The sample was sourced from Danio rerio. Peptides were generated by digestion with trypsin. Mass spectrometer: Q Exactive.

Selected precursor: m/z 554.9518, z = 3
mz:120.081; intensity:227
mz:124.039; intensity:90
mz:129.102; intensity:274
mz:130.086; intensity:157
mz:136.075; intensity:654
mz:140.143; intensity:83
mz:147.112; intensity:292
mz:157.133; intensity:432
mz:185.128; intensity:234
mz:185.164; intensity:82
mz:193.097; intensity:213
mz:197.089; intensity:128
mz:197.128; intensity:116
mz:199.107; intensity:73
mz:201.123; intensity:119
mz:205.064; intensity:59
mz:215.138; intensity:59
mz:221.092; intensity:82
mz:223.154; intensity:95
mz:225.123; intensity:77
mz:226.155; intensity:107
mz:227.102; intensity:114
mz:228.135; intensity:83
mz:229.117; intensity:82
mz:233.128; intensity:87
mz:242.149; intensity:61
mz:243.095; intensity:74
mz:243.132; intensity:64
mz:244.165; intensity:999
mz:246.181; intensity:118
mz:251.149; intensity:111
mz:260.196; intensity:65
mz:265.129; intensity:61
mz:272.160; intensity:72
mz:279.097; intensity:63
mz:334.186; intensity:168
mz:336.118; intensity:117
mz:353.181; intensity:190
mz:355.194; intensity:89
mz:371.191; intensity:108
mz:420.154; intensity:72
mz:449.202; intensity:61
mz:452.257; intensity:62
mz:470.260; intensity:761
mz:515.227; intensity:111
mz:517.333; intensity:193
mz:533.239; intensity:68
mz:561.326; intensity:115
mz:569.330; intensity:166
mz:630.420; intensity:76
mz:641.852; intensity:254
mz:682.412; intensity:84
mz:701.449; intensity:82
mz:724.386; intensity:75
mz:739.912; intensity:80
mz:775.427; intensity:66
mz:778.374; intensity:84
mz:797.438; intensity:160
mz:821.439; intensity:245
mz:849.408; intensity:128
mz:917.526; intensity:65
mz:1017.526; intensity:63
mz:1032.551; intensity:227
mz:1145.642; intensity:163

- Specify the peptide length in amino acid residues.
  Its length is 15 residues.

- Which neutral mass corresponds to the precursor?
  Applying (m/z − 1.00728) × 3 yields 1661.834 Da.

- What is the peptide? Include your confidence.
  GM(ox)NTLIGYDLVPEPK
Assignment confidence: firm

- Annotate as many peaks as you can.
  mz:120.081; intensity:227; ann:?
mz:124.039; intensity:90; ann:?
mz:129.102; intensity:274; ann:y1-H2O
mz:130.086; intensity:157; ann:y1-NH3
mz:136.075; intensity:654; ann:immonium Y
mz:140.143; intensity:83; ann:?
mz:147.112; intensity:292; ann:y1
mz:157.133; intensity:432; ann:?
mz:185.128; intensity:234; ann:?
mz:185.164; intensity:82; ann:?
mz:193.097; intensity:213; ann:?
mz:197.089; intensity:128; ann:?
mz:197.128; intensity:116; ann:?
mz:199.107; intensity:73; ann:?
mz:201.123; intensity:119; ann:?
mz:205.064; intensity:59; ann:b2
mz:215.138; intensity:59; ann:?
mz:221.092; intensity:82; ann:?
mz:223.154; intensity:95; ann:?
mz:225.123; intensity:77; ann:?
mz:226.155; intensity:107; ann:y2-H2O
mz:227.102; intensity:114; ann:?
mz:228.135; intensity:83; ann:?
mz:229.117; intensity:82; ann:?
mz:233.128; intensity:87; ann:?
mz:242.149; intensity:61; ann:?
mz:243.095; intensity:74; ann:?
mz:243.132; intensity:64; ann:?
mz:244.165; intensity:999; ann:y2
mz:246.181; intensity:118; ann:?
mz:251.149; intensity:111; ann:?
mz:260.196; intensity:65; ann:?
mz:265.129; intensity:61; ann:?
mz:272.160; intensity:72; ann:?
mz:279.097; intensity:63; ann:?
mz:334.186; intensity:168; ann:?
mz:336.118; intensity:117; ann:internal GYD
mz:353.181; intensity:190; ann:?
mz:355.194; intensity:89; ann:y3-H2O
mz:371.191; intensity:108; ann:?
mz:420.154; intensity:72; ann:b4
mz:449.202; intensity:61; ann:internal IGYD
mz:452.257; intensity:62; ann:?
mz:470.260; intensity:761; ann:y4
mz:515.227; intensity:111; ann:b5-H2O
mz:517.333; intensity:193; ann:?
mz:533.239; intensity:68; ann:b5
mz:561.326; intensity:115; ann:?
mz:569.330; intensity:166; ann:y5
mz:630.420; intensity:76; ann:?
mz:641.852; intensity:254; ann:?
mz:682.412; intensity:84; ann:y6
mz:701.449; intensity:82; ann:?
mz:724.386; intensity:75; ann:?
mz:739.912; intensity:80; ann:?
mz:775.427; intensity:66; ann:?
mz:778.374; intensity:84; ann:?
mz:797.438; intensity:160; ann:y7
mz:821.439; intensity:245; ann:?
mz:849.408; intensity:128; ann:?
mz:917.526; intensity:65; ann:?
mz:1017.526; intensity:63; ann:y9
mz:1032.551; intensity:227; ann:?
mz:1145.642; intensity:163; ann:?
Probable co-eluting peptide: IAPVHIDSEAISALVK/3 at m/z 554.99, with b2 185.128, y2 246.181, y5 517.333, y6 630.420, y9 917.526, y10 1032.551, y11 1145.642